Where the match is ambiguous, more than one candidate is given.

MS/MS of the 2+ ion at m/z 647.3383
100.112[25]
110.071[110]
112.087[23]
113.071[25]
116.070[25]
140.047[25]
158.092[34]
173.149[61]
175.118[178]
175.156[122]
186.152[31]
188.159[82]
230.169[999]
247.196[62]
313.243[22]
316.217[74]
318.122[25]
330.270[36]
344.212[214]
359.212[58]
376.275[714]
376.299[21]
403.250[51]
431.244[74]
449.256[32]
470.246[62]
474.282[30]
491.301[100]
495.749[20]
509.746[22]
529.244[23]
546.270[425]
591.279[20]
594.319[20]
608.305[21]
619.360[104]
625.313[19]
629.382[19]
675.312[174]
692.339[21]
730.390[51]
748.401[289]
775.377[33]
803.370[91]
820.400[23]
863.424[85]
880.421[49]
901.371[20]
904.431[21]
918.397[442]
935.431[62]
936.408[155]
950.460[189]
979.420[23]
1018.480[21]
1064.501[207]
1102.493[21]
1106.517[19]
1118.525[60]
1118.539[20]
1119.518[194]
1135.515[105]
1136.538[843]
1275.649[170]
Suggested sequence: [TMT6plex]-NSDEQDK[TMT6plex]
P(correct): 99%
Precursor error: +0.5 ppm
Matched intensity: 56%
Backbone bonds with an ion: 6 of 6
From protein: GP-PDE domain-containing protein (NEMVEDRAFT_v1g239570, A7RNE3)
Position in protein: 312-318
Taxon: Nematostella vectensis
Fragment annotation:
y1 376.275
y2 491.301
y3 619.360
y4 748.401
y5 863.424
y6 950.460
b1 344.212
b2 431.244
b3 546.270
b4 675.312
b5 803.370
b6 918.397
y4-H2O 730.390
b3-NH3 529.244
b6-NH3 901.371
a1 316.217
a2 403.250
a5 775.377
whole tag 230.169

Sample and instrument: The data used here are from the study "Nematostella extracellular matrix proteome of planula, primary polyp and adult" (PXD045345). The material is from Nematostella vectensis. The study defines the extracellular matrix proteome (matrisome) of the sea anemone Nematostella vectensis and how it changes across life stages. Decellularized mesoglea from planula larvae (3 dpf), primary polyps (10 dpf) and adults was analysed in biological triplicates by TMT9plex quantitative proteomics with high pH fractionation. For digestion, trypsin was used. The mass spectrometer was Q Exactive.